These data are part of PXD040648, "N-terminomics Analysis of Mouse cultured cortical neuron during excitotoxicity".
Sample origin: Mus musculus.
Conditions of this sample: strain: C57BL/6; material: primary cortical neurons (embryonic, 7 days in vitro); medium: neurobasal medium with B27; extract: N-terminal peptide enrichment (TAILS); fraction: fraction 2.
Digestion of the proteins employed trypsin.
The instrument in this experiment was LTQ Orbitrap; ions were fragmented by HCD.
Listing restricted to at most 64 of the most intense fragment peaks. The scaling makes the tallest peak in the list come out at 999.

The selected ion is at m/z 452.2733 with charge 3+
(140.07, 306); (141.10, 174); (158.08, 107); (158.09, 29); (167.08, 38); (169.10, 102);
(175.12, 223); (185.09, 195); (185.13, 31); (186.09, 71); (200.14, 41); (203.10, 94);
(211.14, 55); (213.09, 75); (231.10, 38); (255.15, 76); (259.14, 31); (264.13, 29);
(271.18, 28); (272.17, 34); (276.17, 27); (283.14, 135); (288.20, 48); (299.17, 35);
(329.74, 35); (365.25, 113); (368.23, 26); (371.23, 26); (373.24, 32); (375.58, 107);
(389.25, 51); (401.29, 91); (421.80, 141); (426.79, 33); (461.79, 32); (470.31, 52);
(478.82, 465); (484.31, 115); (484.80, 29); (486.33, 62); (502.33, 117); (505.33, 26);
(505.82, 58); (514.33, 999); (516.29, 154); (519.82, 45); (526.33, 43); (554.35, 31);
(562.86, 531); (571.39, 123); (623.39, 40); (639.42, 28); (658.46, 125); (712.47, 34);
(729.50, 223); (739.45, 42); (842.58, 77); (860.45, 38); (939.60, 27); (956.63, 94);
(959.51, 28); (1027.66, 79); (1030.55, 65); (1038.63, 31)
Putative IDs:
  ETPANLAK[+28.0313]LLTR	possible, 45%
  ETPANLAK[+28.0313]ILTR	possible, 45%
Annotated peaks (first sequence): [(514.33, "y9++"), (562.86, "y10++"), (478.82, "y8++"), (729.50, "y6"), (175.12, "y1"), (141.10, "int. PA-CO"), (421.80, "y7++"), (283.14, "int. PAN"), (658.46, "y5"), (502.33, "y4"), (365.25, "y6++"), (375.58, "y10+++"), (169.10, "int. PA"), (203.10, "a2"), (956.63, "y8"), (1027.66, "y9"), (842.58, "y7"), (213.09, "b2-H2O"), (186.09, "int. AN"), (505.82, "y9-NH3++"), (470.31, "y8-NH3++"), (389.25, "y3"), (623.39, "int. PANLAK[+28.0313]"), (231.10, "b2"), (299.17, "int. ANL"), (329.74, "y5++"), (712.47, "y6-NH3"), (259.14, "y2-NH3"), (554.35, "y10-NH3++"), (185.13, "int. LA"), (158.09, "y1-NH3"), (939.60, "y8-NH3"), (276.17, "y2"), (505.33, "y9-H2O++")]